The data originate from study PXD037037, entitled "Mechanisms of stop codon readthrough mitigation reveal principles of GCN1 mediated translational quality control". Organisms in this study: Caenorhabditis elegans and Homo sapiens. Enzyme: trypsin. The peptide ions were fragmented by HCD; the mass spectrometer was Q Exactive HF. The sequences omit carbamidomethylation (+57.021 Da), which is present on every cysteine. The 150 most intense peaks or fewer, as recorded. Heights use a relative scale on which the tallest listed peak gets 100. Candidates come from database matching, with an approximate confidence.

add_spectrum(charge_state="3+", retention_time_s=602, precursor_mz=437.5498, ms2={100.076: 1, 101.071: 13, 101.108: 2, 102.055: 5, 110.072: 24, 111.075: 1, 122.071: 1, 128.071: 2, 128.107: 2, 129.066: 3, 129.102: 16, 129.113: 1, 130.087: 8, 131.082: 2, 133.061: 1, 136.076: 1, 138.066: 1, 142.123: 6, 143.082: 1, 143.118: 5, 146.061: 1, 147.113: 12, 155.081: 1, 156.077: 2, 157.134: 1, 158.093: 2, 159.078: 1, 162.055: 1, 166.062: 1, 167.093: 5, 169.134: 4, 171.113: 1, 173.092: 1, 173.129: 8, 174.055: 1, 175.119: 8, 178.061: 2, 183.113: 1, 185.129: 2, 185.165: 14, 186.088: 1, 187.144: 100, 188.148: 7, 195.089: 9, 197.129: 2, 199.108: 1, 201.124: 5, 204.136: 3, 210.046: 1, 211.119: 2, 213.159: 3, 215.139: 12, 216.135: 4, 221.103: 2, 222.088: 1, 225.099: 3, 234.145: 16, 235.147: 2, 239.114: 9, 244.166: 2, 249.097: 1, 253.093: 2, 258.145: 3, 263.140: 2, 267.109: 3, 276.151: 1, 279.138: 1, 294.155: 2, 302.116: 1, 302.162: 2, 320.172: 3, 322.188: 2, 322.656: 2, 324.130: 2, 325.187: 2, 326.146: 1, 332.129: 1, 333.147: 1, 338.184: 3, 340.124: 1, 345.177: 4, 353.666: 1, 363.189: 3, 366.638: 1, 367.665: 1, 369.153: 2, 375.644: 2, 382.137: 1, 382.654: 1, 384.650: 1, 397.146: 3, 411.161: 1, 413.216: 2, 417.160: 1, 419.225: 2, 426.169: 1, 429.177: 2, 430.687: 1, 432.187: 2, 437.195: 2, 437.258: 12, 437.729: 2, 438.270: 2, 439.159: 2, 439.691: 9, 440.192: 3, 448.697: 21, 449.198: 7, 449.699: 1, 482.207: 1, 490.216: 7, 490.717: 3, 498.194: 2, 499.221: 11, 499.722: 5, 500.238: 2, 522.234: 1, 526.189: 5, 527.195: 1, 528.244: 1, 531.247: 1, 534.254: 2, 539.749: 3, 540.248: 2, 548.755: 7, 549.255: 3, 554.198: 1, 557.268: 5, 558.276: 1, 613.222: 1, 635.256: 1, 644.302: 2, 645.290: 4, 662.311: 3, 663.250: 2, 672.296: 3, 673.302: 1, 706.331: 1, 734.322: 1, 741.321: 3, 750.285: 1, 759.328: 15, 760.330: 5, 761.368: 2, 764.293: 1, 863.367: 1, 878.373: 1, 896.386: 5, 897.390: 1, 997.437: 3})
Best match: TIVTHSDGHESK
Confidence: confident
Mods: none
Chemical formula: C54H87N17O21
Theoretical neutral mass: 1309.6262 Da
Explained intensity: 71%
Bonds covered: 9 of 11
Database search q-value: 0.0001
Taxon: Caenorhabditis elegans
Order taken from the database: T1-I2, G8-H9
Annotated peaks:
* 101.108 = immonium K
* 102.055 = immonium E
* 110.072 = immonium H
* 111.075 = immonium H isotope
* 129.102 = y1-H2O
* 130.087 = y1-NH3
* 147.113 = y1
* 167.093 = internal GH-CO
* 173.092 = y3-H2O++
* 173.129 = internal VT-CO
* 183.113 = internal VT-H2O
* 185.165 = internal IV-CO
* 187.144 = a2
* 188.148 = a2 isotope
* 195.089 = internal GH
* 197.129 = b2-H2O
* 201.124 = internal VT
* 211.119 = internal TH-CO
* 213.159 = internal IV
* 215.139 = b2
* 216.135 = y2-H2O
* 221.103 = internal TH-H2O
* 225.099 = internal HS
* 234.145 = y2
* 235.147 = y2 isotope
* 239.114 = internal TH
* 249.097 = internal HE-H2O
* 267.109 = internal HE
* 279.138 = y5++
* 320.172 = internal VTH-H2O
* 324.130 = internal GHE
* 326.146 = internal THS
* 333.147 = y9+++
* 338.184 = internal VTH
* 340.124 = internal HSD
* 345.177 = y3-H2O
* 363.189 = y3
* 397.146 = internal HSDG
* 411.161 = internal GHES
* 439.159 = internal DGHE
* 439.691 = y8-H2O++
* 440.192 = y8-H2O++ isotope
* 448.697 = y8++
* 449.198 = y8++ isotope
* 449.699 = y8++ 2nd isotope
* 490.216 = y9-H2O++
* 490.717 = y9-H2O++ isotope
* 499.221 = y9++
* 499.722 = y9++ isotope
* 539.749 = y10-H2O++
* 540.248 = y10-H2O++ isotope
* 548.755 = y10++
* 549.255 = y10++ isotope
* 557.268 = y5
* 672.296 = y6
* 673.302 = y6 isotope
* 741.321 = y7-H2O
* 759.328 = y7
* 760.330 = y7 isotope
* 878.373 = y8-H2O
* 896.386 = y8
* 897.390 = y8 isotope
* 997.437 = y9